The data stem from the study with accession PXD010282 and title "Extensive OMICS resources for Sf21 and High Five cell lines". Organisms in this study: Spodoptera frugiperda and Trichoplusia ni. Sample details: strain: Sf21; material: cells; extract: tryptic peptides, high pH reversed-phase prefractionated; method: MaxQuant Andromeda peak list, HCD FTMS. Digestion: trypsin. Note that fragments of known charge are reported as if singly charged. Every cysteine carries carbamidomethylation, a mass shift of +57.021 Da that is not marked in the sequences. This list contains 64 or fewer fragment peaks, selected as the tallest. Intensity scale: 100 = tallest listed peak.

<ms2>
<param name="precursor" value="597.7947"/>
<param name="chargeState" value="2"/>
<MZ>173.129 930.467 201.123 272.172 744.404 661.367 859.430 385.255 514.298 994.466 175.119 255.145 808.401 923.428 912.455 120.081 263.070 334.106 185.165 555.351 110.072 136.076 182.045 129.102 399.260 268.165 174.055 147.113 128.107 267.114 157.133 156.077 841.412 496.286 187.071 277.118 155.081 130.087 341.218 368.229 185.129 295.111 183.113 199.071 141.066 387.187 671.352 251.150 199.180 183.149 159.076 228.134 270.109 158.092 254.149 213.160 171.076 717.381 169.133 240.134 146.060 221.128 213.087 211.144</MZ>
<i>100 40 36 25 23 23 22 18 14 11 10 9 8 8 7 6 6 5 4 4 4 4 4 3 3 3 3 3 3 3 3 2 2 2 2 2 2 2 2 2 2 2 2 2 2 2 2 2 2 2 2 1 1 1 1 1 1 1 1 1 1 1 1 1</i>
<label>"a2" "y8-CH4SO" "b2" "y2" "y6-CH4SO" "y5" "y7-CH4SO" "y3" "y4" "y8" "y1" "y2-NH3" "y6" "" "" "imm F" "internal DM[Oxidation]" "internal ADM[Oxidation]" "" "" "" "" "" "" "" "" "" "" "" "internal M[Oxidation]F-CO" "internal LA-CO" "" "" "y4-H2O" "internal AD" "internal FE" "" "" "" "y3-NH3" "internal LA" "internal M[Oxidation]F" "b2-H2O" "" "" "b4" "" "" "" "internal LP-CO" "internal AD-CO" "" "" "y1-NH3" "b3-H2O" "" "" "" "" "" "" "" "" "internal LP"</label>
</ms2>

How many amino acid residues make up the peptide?
Residue count: 10.

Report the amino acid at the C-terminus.
The residue is arginine (R).

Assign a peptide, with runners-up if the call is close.
SLADM[Oxidation]FELPR (99%)

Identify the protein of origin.
Eukaryotic translation initiation factor 3 subunit C (LOC118274724, A0A2H1V5U3, Spodoptera frugiperda), residues 770 to 779 (shared; other genes: 1).

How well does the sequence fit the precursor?
The error is -0.2 ppm, given a calculated m/z of 597.7948.